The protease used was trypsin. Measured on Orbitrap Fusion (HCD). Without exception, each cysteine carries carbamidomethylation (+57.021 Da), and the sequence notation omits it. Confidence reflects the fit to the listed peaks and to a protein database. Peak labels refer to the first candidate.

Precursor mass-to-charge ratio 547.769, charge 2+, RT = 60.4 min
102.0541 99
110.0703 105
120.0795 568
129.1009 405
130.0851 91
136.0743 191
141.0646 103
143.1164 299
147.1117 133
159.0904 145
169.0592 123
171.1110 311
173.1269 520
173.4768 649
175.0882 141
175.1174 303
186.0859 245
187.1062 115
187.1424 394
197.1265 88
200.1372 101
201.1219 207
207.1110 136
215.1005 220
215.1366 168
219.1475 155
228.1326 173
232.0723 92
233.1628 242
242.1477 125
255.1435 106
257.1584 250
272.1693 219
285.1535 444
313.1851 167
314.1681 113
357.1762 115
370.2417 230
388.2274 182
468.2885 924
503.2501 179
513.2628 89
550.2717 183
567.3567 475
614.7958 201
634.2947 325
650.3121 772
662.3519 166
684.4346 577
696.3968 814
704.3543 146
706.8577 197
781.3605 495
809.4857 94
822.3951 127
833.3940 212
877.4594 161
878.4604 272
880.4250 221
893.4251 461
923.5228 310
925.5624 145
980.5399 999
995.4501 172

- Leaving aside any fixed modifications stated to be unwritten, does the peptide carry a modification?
  Negative.

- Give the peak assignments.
    120.0795 imm F
  175.1174 y1
  187.1062 a2
  215.1005 b2
  257.1584 y2-NH3
  314.1681 b3
  388.2274 y4
  503.2501 y5
  634.2947 y6
  781.3605 y7
  880.4250 y8
  995.4501 y9

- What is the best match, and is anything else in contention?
  - VDVFMDGGVR (99%)
Likely co-fragmented peptide: IGGGIEVPVPR, 2+, precursor 547.32. Ions: b2 171.1110, b3 228.1326, y2 272.1693, b4 285.1535, y4 468.2885, y5 567.3567, y6 696.3968, y7 809.4857, y9 923.5228, y10 980.5399